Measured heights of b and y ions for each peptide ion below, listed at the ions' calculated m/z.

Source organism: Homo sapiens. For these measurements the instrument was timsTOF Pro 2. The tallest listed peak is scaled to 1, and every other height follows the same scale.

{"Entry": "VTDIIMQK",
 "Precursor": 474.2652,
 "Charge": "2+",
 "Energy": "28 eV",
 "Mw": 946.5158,
 "mz": [201.123,275.171,316.150,406.212,519.296,542.318,632.380,673.359,747.407,848.455],
 "intensity": [0.25,0.17,0.51,0.20,0.06,0.18,0.18,0.16,1.00,0.57],
 "label": ["b(2)","y(2)","b(3)","y(3)","y(4)","b(5)","y(5)","b(6)","y(6)","y(7)"]}

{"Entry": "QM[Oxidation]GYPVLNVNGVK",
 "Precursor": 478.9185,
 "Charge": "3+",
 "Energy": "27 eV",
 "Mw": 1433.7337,
 "mz": [303.203,372.224,417.246,421.758,551.816,580.327,743.441,842.509,1102.625],
 "intensity": [0.24,0.02,0.11,0.12,0.17,0.15,1.00,0.29,0.11],
 "label": ["y(3)","y(7)++","y(4)","y(8)++","y(10)++","y(11)++","y(7)","y(8)","y(10)"]}

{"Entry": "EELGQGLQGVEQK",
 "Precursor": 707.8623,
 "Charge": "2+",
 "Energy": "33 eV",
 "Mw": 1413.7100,
 "mz": [259.092,275.171,372.177,404.214,429.198,503.282,557.257,560.304,614.278,688.362,727.362,801.446,855.421,858.468,912.442,986.527,1011.511,1043.548,1140.553,1156.632,1268.612],
 "intensity": [0.23,0.28,0.22,0.44,0.21,0.18,0.25,1.00,0.22,0.72,0.91,0.16,0.31,0.96,0.19,0.15,0.11,0.83,0.21,0.25,0.09],
 "label": ["b(2)","y(2)","b(3)","y(3)","b(4)","y(4)","b(5)","y(5)","b(6)","y(6)","b(7)","y(7)","b(8)","y(8)","b(9)","y(9)","b(10)","y(10)","b(11)","y(11)","b(12)"]}

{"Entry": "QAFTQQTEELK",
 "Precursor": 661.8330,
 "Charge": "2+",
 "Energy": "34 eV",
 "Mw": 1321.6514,
 "mz": [260.197,347.171,389.239,518.282,576.278,619.330,747.388,875.447,976.495,1123.563,1176.553,1194.600],
 "intensity": [1.00,0.78,0.75,0.22,0.86,0.54,0.65,0.80,0.59,0.42,0.46,0.31],
 "label": ["y(2)","b(3)","y(3)","y(4)","b(5)","y(5)","y(6)","y(7)","y(8)","y(9)","b(10)","y(10)"]}

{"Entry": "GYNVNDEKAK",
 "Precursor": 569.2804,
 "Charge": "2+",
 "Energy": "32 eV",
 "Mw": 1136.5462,
 "mz": [335.135,434.203,475.287,590.314,704.357,803.426,917.469,991.448],
 "intensity": [0.55,0.66,0.46,0.60,0.45,0.89,1.00,0.39],
 "label": ["b(3)","b(4)","y(4)","y(5)","y(6)","y(7)","y(8)","b(9)"]}

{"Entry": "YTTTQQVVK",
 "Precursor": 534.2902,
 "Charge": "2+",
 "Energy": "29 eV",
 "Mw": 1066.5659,
 "mz": [246.181,265.118,345.250,467.214,473.308,595.272,601.367,702.414,723.331,803.462,822.399,904.510,921.468],
 "intensity": [0.09,0.16,0.09,0.03,0.08,0.11,0.32,0.33,0.10,1.00,0.09,0.22,0.07],
 "label": ["y(2)","b(2)","y(3)","b(4)","y(4)","b(5)","y(5)","y(6)","b(6)","y(7)","b(7)","y(8)","b(8)"]}

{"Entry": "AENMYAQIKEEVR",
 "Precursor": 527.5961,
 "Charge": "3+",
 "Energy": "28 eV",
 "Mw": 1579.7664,
 "mz": [274.187,315.130,330.687,451.259,486.777,532.273,568.309,633.829,660.367,680.271,690.851,755.372,773.452,901.510,921.413,972.547,1135.611],
 "intensity": [0.51,0.31,0.28,0.05,0.30,0.18,0.87,0.61,0.50,0.23,1.00,0.46,0.32,0.19,0.13,0.50,0.11],
 "label": ["y(2)","b(3)","y(5)++","y(7)++","y(8)++","y(4)","y(9)++","y(10)++","y(5)","b(6)","y(11)++","y(12)++","y(6)","y(7)","b(8)","y(8)","y(9)"]}

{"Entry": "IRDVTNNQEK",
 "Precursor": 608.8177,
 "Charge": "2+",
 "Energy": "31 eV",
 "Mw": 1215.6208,
 "mz": [276.155,385.219,484.288,518.257,585.336,632.300,699.378,733.348,813.421,832.416,941.480,947.443,1070.522],
 "intensity": [1.00,0.99,0.62,0.66,0.64,0.18,0.88,0.36,0.67,0.75,0.69,0.15,0.62],
 "label": ["y(2)","b(3)","b(4)","y(4)","b(5)","y(5)","b(6)","y(6)","b(7)","y(7)","b(8)","y(8)","b(9)"]}

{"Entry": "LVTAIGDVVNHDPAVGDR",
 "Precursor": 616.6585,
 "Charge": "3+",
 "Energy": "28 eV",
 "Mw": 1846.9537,
 "mz": [314.207,385.245,446.236,490.731,498.329,540.265,589.799,614.326,647.313,675.823,729.353,732.365,767.884,769.445,818.408,866.411,867.942,980.454,1079.523,1178.591],
 "intensity": [0.14,0.20,0.09,0.14,0.06,0.29,0.21,0.20,0.08,0.35,0.14,0.20,0.27,0.13,1.00,0.18,0.11,0.10,0.07,0.06],
 "label": ["b(3)","b(4)","y(4)","y(9)++","b(5)","y(10)++","y(11)++","y(6)","y(12)++","y(13)++","y(7)","y(14)++","y(15)++","b(8)","y(16)++","y(8)","y(17)++","y(9)","y(10)","y(11)"]}

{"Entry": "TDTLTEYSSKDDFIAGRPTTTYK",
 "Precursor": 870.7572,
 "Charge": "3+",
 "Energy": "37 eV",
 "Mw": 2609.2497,
 "mz": [318.130,431.214,532.261,554.311,627.846,661.304,685.359,742.873,806.920,844.388,850.436,866.473,872.899,893.952,911.399,923.495,975.484,994.532,1040.005,1090.529,1147.071,1197.595,1232.579,1241.553,1356.580],
 "intensity": [0.37,0.39,0.05,0.39,0.18,0.27,0.26,0.23,0.16,0.19,0.21,0.21,1.00,0.34,0.33,0.09,0.41,0.11,0.13,0.21,0.20,0.19,0.25,0.19,0.15],
 "label": ["b(3)","b(4)","b(5)","y(10)++","y(11)++","b(6)","y(12)++","y(13)++","y(14)++","b(15)++","y(15)++","y(7)","b(16)++","y(16)++","b(8)","y(8)","y(17)++","y(9)","y(18)++","y(19)++","y(20)++","y(21)++","b(22)++","b(11)","b(12)"]}